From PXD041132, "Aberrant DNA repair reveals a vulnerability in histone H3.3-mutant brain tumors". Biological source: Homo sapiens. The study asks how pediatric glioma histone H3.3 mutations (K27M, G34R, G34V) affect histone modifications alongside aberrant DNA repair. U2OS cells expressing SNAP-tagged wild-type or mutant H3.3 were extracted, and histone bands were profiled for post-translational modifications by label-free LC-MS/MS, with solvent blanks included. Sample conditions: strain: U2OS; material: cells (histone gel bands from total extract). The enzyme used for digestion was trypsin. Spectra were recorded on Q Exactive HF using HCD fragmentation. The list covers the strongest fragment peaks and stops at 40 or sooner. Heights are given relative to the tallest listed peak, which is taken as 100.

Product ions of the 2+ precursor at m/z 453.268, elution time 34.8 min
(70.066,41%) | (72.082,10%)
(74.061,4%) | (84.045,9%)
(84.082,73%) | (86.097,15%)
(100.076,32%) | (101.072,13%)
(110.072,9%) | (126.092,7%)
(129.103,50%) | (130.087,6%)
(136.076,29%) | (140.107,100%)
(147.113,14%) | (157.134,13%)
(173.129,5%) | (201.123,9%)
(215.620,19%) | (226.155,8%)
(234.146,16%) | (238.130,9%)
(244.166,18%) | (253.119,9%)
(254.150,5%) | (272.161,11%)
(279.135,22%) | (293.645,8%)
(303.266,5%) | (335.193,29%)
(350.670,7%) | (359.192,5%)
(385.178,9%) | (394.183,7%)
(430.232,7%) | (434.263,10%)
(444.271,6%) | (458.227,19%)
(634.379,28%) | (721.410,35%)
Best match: K(+56.03)SSLVTSK, favoured; alternatively (+56.03)-KSSLVTSK, outside chance
The fragments leave the site open.
Protein match: Alpha-endosulfine (ENSA, O43768) | Taxon: Homo sapiens | Measured neutral mass: 904.521 Da
Labelled peaks under the best match: 72.082 [V immonium] | 74.061 [T immonium] | 84.082 [K-NH3 immonium] | 86.097 [L/I immonium] | 129.103 [y1-H2O] | 130.087 [y1-NH3] | 147.113 [y1] | 157.134 [a1] | 234.146 [y2] | 244.166 [a2] | 254.150 [b2-H2O] | 272.161 [b2] | 335.193 [y3] | 359.192 [b3] | 434.263 [y4] | 634.379 [y6] | 721.410 [y7]